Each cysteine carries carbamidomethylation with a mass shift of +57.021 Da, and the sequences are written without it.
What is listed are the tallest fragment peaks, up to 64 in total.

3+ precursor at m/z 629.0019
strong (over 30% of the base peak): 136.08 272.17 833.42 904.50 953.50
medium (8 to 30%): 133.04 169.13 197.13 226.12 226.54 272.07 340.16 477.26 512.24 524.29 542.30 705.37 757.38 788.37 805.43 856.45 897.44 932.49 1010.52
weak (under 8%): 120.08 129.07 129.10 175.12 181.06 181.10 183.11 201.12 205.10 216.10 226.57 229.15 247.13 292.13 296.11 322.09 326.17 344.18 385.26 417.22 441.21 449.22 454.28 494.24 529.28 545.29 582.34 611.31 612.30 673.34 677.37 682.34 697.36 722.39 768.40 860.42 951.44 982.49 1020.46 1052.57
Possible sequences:
1. RVGGATYQVPVEVQEPR | almost certain
Modified residues: none; Molecular formula: C82H133N25O26; Monoisotopic mass: 1883.9854 Da; Intensity explained: 70%; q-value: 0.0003; Protein's organism: Fervidobacterium changbaicum; Precursor neutral mass: 1883.984 Da; Order not shown by the fragments: R1-T6, E12-E15
Peaks accounted for:
120.08  b2-NH3²⁺
129.07  int(GA)
136.08  Imm-Y
169.13  int(VP-CO)
175.12  y1
197.13  int(VP)
272.17  y2
292.13  int(YQ)
326.17  int(PVE)
344.18  b7-H2O²⁺
417.22  b8²⁺
477.26  y8²⁺
512.24  y4-NH3
524.29  b6-H2O
542.30  b6
611.31  y5-NH3
677.37  a7
682.34  int(PVEVQE)
705.37  b7
757.38  y6
805.43  a8
833.42  b8
856.45  y7
904.50  a9
932.49  b9
953.50  y8
1052.57  y9

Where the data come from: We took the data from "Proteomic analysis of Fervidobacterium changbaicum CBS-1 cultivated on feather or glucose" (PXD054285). The sample originates from Fervidobacterium changbaicum. Conditions of this sample: strain: CBS-1; genome: CP026721. Proteins were subjected to digestion with trypsin. The peptides were measured on Orbitrap Exploris 480.